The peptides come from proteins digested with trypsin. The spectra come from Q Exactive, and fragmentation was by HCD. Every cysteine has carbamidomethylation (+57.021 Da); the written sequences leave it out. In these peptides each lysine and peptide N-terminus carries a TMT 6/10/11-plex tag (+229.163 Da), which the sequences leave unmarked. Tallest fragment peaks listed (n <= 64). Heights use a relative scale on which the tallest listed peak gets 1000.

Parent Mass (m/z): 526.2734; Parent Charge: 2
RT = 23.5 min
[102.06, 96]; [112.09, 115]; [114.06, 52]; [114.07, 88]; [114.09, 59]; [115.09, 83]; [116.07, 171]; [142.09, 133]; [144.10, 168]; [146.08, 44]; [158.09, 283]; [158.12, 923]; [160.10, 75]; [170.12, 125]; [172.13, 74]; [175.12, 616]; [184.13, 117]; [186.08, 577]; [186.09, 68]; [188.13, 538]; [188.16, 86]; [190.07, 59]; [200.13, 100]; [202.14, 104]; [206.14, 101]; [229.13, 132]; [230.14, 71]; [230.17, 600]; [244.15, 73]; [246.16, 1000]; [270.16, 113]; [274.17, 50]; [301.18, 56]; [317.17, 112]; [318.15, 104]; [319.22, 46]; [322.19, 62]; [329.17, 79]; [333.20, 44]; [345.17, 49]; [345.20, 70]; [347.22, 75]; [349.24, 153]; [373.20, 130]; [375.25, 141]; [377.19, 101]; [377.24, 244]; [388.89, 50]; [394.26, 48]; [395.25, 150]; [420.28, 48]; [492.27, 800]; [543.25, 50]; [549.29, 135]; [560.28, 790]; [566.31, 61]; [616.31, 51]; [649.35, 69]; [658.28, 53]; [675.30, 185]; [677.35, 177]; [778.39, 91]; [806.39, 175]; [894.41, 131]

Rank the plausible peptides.
FN(deam)GQEAR
Chance of being right: 99%

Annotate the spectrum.
mz,ion
175.12,y1
246.16,y2
560.28,y5
675.30,y6
377.24,b1
492.27,b2
549.29,b3
677.35,b4
806.39,b5
158.09,y1-17
229.13,y2-17
543.25,y5-17
658.28,y6-17
349.24,a1
649.35,a4
778.39,a5
186.09,int(GQ)
102.06,imm. E
112.09,imm. R-17
230.17,tag ion

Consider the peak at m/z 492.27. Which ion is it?
m/z 492.27 is labelled b2, which refers to the first 2 residues (FN), charge 1+.

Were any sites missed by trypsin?
None.

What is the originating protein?
Myopalladin (Mypn, Q5DTJ9), residues 629 to 635.